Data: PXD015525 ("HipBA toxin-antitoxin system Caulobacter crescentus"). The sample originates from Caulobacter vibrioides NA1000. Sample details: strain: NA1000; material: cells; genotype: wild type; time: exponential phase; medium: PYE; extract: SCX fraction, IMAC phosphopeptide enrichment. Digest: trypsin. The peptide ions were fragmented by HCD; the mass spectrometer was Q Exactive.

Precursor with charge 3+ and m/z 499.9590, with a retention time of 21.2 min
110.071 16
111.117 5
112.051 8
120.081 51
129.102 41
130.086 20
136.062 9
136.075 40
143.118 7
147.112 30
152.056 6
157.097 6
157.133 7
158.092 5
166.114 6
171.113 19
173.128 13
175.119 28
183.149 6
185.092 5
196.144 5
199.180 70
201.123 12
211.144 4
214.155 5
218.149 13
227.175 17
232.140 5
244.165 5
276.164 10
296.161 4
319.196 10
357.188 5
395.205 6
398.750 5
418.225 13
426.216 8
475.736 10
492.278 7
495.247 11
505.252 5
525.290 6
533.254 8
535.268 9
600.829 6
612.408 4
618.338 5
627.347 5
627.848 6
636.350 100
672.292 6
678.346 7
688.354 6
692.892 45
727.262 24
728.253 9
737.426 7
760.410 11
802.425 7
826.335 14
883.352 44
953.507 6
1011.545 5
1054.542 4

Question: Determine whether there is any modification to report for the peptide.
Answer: No, none.

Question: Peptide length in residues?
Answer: It contains 14 residues.

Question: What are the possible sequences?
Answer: ILAERLPGISETAK (0.99)

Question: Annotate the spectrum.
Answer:
  147.112 y1 +K
  218.149 y2 +A
  319.196 y3 +T
  535.268 y5 +SE
  802.425 y8 +PGI
  600.829 y11^2 +ERL
  636.350 y12^2 +A
  692.892 y13^2 +L
  227.175 b2 +IL
  129.102 y1-H2O
  130.086 y1-NH3
  201.123 y2-NH3
  688.354 y7-NH3
  627.347 y12-H2O^2
  199.180 a2
  357.188 int. AER
  627.848 y12-H2O^2 isotope

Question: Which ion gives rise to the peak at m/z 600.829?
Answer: For m/z 600.829, the assignment is y11^2: the last 11 residues (ERLPGISETAK), charge 2+.

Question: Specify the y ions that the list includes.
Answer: y1, y2, y3, y5, y8, y11, y12 and y13.

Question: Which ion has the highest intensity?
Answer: m/z 636.350 = y12^2; the last 12 residues (AERLPGISETAK), charge 2+.

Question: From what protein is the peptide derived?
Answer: Succinate dehydrogenase flavoprotein subunit (CCNA_03642, A0A0H3CCQ9), residues 323 to 336.